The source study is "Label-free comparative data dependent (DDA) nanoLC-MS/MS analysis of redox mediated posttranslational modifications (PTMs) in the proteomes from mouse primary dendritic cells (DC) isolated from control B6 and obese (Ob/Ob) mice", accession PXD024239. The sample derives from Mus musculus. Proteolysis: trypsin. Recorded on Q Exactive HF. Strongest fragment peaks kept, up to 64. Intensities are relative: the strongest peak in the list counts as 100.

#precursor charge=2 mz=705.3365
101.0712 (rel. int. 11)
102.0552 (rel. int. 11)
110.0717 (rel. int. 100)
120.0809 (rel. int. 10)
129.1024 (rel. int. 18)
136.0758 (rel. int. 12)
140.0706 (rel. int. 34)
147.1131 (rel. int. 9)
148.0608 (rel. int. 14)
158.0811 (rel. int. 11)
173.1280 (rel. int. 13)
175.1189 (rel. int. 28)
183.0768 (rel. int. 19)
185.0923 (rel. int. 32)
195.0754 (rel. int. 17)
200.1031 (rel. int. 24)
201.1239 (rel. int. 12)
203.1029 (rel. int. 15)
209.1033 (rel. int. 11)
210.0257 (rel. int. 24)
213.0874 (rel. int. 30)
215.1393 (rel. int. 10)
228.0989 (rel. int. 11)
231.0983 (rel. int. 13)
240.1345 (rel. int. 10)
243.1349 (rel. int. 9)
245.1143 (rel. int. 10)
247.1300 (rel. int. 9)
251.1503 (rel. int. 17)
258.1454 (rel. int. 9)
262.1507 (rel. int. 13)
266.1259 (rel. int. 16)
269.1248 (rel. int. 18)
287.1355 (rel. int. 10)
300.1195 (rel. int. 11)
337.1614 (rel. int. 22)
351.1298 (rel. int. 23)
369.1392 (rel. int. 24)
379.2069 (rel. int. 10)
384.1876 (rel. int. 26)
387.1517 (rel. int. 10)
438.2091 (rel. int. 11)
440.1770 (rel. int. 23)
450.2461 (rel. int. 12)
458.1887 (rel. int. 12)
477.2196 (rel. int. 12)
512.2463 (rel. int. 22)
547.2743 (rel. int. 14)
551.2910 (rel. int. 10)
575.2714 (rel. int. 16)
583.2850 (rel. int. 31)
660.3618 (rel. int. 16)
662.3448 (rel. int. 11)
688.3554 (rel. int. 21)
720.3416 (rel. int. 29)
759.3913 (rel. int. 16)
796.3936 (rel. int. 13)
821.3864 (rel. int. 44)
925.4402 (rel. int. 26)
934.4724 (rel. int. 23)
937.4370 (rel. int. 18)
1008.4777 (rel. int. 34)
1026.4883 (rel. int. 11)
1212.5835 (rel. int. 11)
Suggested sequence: ETSSALTHAGAHLD (confidence 0.99)
PTMs: none
Calculated mass: 1408.6583 Da
Precursor mass error: +0.1 ppm
Backbone bonds with an ion: 8 of 13
Protein: Splicing factor 3A subunit 3 (Sf3a3, Q9D554)
Location: 232-245
Species: Mus musculus
Precursor neutral mass: 1408.658 Da
Order not fixed by the main ion series: E1-T2, S3-A5, G10-A11, L13-D14
Annotation: 102.0552 is a1, 110.0717 is immonium H, 200.1031 is internal-AGA, 203.1029 is a2, 213.0874 is b2-H2O, 231.0983 is b2, 247.1300 is y2, 266.1259 is internal-HAG, 300.1195 is b3-H2O, 337.1614 is internal-HAGA, 379.2069 is internal-GAHL, 384.1876 is y3, 387.1517 is b4-H2O, 458.1887 is b5-H2O, 512.2463 is y5, 583.2850 is y6, 720.3416 is y7, 821.3864 is y8, 934.4724 is y9, 937.4370 is b10-H2O, 1008.4777 is b11-H2O, 1026.4883 is b11